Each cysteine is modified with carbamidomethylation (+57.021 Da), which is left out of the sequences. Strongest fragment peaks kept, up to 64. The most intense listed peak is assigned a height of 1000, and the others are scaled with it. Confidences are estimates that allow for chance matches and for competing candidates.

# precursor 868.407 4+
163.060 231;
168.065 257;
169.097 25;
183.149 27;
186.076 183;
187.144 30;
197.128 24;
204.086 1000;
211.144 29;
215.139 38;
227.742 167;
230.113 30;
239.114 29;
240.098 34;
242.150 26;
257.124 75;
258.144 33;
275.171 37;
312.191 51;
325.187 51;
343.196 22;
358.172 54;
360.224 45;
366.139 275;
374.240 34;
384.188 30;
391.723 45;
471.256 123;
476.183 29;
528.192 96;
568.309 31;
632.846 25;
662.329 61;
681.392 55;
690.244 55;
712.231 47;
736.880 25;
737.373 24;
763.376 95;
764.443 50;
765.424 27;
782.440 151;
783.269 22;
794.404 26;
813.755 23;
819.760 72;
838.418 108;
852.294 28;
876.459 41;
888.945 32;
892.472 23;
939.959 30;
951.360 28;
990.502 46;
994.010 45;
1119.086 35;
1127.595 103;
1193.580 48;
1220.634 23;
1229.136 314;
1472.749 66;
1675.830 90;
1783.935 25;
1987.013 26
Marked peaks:
204.09: oxonium HexNAc
1229.14: Y1 2+
366.14: oxonium HexHexNAc
168.07: oxonium HexNAc-2H2O
186.08: oxonium HexNAc-H2O
782.44: b7
471.26: b4
1127.60: Y0 2+
528.19: oxonium Hex2HexNAc
763.38: y6
257.12: internal QQ
819.76: Y1 3+
1472.75: y13
662.33: y5
681.39: b6
358.17: internal TQQ
312.19: internal PLT
325.19: b3-H2O
990.50: y8
876.46: y7
215.14: b2
275.17: y2
374.24: y3
258.14: y2-NH3
568.31: b5
187.14: a2
230.11: internal TQ
384.19: internal PASQ
211.14: internal PL
183.15: internal PL-CO
169.10: internal PA
1783.94: y16
736.88: y13 2+
197.13: b2-H2O
892.47: y16 2+
343.20: b3
Interpretation: ITQQPLTPASQVN[Glycan:HexNAc2Hex5]LTCQVQK
Estimated confidence: high
Modifications: an N-glycan of composition HexNAc2Hex5 on N13
Calculated monoisotopic mass: 3469.6016 Da
Matched intensity: 72%
Cleavages seen: 12 of 19
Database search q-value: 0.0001
Precursor neutral mass: 3469.599 Da
Stretches of unproven order: I1-T2, P8-V12, C16-Q17, Q19-K20

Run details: Digestion: trypsin. Fragmented by HCD.